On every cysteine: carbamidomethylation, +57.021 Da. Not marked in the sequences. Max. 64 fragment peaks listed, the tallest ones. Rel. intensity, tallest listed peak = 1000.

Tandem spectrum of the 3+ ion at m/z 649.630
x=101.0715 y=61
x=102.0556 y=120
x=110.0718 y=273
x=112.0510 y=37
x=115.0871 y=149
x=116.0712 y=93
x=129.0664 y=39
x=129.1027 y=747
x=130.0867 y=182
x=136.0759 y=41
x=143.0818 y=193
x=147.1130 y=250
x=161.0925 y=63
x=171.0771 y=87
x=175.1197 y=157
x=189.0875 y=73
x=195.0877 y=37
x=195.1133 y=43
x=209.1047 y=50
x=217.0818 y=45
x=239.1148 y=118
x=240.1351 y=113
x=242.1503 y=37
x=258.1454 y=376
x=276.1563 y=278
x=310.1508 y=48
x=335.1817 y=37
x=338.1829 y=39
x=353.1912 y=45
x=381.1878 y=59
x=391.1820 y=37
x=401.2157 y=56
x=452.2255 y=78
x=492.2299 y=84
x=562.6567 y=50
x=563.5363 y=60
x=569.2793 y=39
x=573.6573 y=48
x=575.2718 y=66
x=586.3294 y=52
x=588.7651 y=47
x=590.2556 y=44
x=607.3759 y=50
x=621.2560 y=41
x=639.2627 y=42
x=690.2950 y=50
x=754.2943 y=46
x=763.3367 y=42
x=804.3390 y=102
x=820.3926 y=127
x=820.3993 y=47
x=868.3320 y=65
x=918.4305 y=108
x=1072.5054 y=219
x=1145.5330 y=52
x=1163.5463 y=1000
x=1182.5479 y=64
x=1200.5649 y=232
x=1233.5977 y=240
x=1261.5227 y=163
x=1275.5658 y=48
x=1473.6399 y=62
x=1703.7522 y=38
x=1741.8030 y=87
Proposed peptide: AATHAEKELQNDM[+15.9949]TDEK
Certainty: 0.99
Mods: oxidation on M13; Elemental formula: C78H127N23O33S; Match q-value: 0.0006; Protein: Small subunit processome component 20 homolog (UTP20, O75691); Protein positions: 766-782; Residues the ladder does not order: E6-Q10
What each peak is: 129.1027 y1-H2O | 258.1454 y2-H2O | 276.1563 y2 | 110.0718 H immonium | 147.1130 y1 | 143.0818 b2 | 130.0867 y1-NH3 | 115.0871 a2 | 820.3926 b8-H2O | 102.0556 E immonium | 804.3390 y7-CH4SO | 492.2299 y4 | 452.2255 b5 | 868.3320 y7 | 101.0715 Q immonium | 381.1878 b4 | 690.2950 y6-CH4SO | 310.1508 internal-ATH | 754.2943 y6 | 353.1912 a4 | 639.2627 y5 | 621.2560 y5-H2O | 1703.7522 y14 | 391.1820 y3

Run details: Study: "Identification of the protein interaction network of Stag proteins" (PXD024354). This sample is of Homo sapiens origin. The study maps chromatin-bound STAG1 (SA1) interaction partners in HCT116 cells with and without acute auxin-induced RAD21 (cohesin) degradation. SA1 immunoprecipitations from untreated, auxin-treated, control siRNA and SA1 siRNA cells, plus IgG mock pulldowns, were compared by label-free quantification in three biological replicates. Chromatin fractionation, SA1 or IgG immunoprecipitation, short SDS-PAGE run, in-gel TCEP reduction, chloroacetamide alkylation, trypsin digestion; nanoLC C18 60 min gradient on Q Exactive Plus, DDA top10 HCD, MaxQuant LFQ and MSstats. Proteins were subjected to digestion with trypsin. Fragments with a clear isotope pattern were recalculated as singly charged ions.